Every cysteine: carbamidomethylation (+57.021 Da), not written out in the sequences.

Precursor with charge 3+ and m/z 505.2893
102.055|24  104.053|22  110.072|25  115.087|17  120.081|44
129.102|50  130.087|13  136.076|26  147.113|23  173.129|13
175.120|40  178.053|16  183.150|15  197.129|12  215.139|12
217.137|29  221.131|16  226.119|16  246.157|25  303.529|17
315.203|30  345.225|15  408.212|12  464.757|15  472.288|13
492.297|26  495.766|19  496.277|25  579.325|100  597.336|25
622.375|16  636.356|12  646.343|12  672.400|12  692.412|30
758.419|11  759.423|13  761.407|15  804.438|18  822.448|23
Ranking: {"(ac)-SLRPTPQLSFAVR": "medium"}
Neutral mass: 1512.846 Da
Peak annotations: 102.06 [a1], 120.08 [imm F], 175.12 [y1], 215.14 [a2], 226.12 [internal-PQ], 345.23 [y3], 492.30 [y4], 579.33 [y5], 597.34 [b5], 692.41 [y6], 804.44 [b7-H2O], 822.45 [b7]

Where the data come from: The sample comes from Cohnella sp. Culture supernatants in LDS buffer, short NuPAGE run, in-gel trypsin digestion; nanoLC C18 110 min gradient on Q Exactive HF-X, positive DDA HCD; MaxQuant LFQ. The sample: strain: 56 VKM B-36720; genome: JAZDQE000000000; material: culture supernatant (secretome); extract: in-gel tryptic digest. The digestion used trypsin. The technique used to fragment the peptides was HCD.